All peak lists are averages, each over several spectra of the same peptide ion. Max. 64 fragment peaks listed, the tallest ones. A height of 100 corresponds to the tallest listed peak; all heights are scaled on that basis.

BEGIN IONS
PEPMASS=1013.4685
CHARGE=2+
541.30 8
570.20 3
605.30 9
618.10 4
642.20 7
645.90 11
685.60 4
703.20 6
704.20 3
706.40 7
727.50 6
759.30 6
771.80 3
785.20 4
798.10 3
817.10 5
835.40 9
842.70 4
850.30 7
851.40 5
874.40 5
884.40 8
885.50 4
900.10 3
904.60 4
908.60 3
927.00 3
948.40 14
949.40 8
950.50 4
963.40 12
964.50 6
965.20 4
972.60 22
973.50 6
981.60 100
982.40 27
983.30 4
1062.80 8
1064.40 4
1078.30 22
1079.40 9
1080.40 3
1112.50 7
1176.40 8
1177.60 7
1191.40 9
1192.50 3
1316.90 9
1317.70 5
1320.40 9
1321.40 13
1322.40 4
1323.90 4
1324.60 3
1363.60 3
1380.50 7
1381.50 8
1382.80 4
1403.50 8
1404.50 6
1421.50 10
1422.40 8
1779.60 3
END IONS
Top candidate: FMDDHGFLDIETPM(+15.99)LTK
Chance of being right: 99%
Not ruled out: none
Elemental formula: C90H136N20O29S2 | Calculated mass: 2024.9224 Da | Matched intensity: 41% | Protein match: Aspartate--tRNA ligase (aspS, P21889) | Protein positions: 151-167 | Taxon: Escherichia coli | Residues whose order the peaks leave open: F1-M2, P13-K17
Explained peaks: 1078.30 b9; 948.40 y8; 963.40 b8; 645.90 b5; 1421.50 b12; 1191.40 b10; 835.40 y7; 1079.40 b9+i; 605.30 y5; 1320.40 b11; 1403.50 b12-H2O; 949.40 y8+i; 1422.40 b12+i; 1176.40 y10; 706.40 y6; 850.30 b7; 1380.50 y12; 1177.60 y10+i; 1404.50 b12-H2O+i; 759.30 y13²⁺; 964.50 b8+i; 703.20 b6; 874.40 y15²⁺; 851.40 b7+i; 618.10 a5; 1192.50 b10+i; 1363.60 y12-NH3; 704.20 b6+i

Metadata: The specimen is from Escherichia coli. Tandem mass spectra were obtained by CID. MS2 resolution: low (0.5 m/z tolerance).